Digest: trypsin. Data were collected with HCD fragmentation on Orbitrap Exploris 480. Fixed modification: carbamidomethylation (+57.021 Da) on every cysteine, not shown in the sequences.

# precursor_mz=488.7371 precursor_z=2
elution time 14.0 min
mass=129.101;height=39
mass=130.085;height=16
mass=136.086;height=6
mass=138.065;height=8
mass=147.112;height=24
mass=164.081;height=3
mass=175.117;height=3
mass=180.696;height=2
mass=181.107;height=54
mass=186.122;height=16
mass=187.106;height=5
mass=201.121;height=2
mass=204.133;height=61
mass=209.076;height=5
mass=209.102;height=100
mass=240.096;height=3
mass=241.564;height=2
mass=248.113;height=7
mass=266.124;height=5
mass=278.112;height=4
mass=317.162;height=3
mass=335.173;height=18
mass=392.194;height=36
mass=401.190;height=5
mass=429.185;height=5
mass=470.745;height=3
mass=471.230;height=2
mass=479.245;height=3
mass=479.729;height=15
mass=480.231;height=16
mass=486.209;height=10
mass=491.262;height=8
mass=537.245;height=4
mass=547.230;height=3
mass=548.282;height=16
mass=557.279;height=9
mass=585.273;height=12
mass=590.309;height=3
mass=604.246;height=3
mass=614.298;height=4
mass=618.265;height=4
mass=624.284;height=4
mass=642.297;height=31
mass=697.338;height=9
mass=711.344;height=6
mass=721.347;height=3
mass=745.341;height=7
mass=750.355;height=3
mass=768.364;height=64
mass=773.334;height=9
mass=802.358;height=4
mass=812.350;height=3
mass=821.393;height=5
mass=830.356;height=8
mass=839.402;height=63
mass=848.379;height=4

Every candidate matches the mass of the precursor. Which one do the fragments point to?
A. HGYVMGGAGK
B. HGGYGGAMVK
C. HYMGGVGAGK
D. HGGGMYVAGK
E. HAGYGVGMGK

Choice E, HAGYGVGMGK. Matching b and y ions: 5 for A, 3 for B, 5 for C, 5 for D and 17 for E.

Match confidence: 0.99
Ion assignments: [(129.101, "y1-H2O"), (130.085, "y1-NH3"), (147.112, "y1"), (181.107, "a2"), (186.122, "y2-H2O"), (187.106, "y2-NH3"), (204.133, "y2"), (209.102, "b2"), (248.113, "b3-H2O"), (266.124, "b3"), (278.112, "internal GYG"), (317.162, "y3-H2O"), (335.173, "y3"), (392.194, "y4"), (401.190, "a4"), (429.185, "b4"), (479.729, "p-H2O(2+)"), (480.231, "p-H2O(2+) isotope"), (486.209, "b5"), (491.262, "y5"), (548.282, "y6"), (557.279, "a6"), (585.273, "b6"), (614.298, "a7"), (624.284, "b7-H2O"), (642.297, "b7"), (711.344, "y7"), (745.341, "a8"), (768.364, "y8"), (773.334, "b8"), (802.358, "a9"), (812.350, "b9-H2O"), (830.356, "b9"), (839.402, "y9")]